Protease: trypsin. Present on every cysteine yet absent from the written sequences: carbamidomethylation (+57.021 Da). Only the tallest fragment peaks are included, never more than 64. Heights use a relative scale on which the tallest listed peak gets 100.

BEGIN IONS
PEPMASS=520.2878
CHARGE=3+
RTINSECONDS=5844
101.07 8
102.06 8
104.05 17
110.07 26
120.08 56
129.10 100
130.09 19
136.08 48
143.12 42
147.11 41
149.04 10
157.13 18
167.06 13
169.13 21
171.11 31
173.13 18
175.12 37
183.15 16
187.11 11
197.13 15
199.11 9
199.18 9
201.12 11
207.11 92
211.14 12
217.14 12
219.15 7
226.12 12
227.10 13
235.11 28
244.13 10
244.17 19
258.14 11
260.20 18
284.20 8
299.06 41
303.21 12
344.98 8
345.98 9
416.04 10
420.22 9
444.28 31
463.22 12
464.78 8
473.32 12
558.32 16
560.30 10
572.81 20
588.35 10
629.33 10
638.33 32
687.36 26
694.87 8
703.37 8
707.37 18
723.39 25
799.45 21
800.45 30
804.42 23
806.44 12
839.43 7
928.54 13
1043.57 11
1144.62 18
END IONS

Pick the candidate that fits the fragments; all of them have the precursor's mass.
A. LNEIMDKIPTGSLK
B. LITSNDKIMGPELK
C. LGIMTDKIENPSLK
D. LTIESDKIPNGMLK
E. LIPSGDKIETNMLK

LGIMTDKIENPSLK, option C. Matches (b and y ions) = 3 for A, 5 for B, 16 for C, 3 for D and 3 for E.

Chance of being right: 99%
Peak assignments: imm E (102.06), imm M (104.05), y1-H2O (129.10), y1-NH3 (130.09), a2 (143.12), y1 (147.11), b2 (171.11), y2 (260.20), b3 (284.20), y4 (444.28), y8^2 (464.78), y5 (558.32), y10^2 (572.81), y11-H2O^2 (629.33), y11^2 (638.33), y6 (687.36), y12^2 (694.87), y13^2 (723.39), y7 (800.45), y8 (928.54), y9 (1043.57), y10 (1144.62)